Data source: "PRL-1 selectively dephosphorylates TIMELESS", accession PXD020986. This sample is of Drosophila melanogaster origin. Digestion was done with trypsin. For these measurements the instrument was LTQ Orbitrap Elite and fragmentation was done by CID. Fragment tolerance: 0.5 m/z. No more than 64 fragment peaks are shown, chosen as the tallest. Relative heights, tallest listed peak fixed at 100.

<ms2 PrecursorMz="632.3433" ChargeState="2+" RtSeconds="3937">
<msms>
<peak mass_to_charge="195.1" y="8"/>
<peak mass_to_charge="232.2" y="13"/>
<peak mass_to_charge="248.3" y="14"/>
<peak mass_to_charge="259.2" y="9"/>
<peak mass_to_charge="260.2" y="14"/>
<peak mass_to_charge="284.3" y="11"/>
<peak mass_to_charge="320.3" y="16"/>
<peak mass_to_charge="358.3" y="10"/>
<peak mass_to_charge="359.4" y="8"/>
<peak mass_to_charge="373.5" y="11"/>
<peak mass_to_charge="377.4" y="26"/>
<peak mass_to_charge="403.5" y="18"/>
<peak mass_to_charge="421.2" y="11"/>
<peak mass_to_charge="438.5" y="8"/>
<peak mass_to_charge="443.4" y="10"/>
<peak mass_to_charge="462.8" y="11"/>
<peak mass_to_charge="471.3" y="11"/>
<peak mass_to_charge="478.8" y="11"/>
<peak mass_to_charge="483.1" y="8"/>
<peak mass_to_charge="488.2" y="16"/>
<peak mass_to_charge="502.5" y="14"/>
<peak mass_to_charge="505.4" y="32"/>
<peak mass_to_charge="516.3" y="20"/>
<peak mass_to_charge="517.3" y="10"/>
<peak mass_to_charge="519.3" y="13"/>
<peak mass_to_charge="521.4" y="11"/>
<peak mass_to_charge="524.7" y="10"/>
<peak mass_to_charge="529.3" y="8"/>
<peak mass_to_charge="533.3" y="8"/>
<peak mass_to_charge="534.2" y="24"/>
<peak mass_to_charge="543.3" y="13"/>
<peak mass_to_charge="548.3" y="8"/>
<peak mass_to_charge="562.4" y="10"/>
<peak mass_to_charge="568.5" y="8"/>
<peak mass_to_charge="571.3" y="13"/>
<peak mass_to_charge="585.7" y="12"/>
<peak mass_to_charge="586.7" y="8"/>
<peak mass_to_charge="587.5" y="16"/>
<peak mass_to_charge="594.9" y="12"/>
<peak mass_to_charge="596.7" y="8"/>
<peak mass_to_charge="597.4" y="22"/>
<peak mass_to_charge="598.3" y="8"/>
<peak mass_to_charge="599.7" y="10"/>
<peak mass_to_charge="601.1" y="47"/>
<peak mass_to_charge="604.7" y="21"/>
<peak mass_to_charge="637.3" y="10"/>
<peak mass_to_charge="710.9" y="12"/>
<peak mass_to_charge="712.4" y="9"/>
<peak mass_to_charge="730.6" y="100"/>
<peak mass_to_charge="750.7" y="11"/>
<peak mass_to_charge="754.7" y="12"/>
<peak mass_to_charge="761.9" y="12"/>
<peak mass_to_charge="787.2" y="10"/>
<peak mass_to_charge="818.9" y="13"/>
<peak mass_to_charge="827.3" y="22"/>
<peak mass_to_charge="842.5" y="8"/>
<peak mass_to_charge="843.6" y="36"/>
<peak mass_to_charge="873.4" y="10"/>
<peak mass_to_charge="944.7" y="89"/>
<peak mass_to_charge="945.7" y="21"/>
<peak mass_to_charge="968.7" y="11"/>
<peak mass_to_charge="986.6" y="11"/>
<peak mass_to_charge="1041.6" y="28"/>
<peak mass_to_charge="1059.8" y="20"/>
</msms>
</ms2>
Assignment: [+57.0215]-FDTLVEEIIK - 0.70 / FD[+57.0215]TLVEEIIK - 0.15 / something unlisted - 0.15
Identified fragments, taking the likeliest candidate: y(6) (730.6), y(8) (944.7), y(7) (843.6), b(4) (534.2), y(8)+i (945.7), b(4)-H2O (516.3), y(9) (1059.8), b(2) (320.3), y(4) (502.5), y(2) (260.2), y(3) (373.5), b(8)-H2O (986.6), b(3) (421.2), b(7)-H2O (873.4)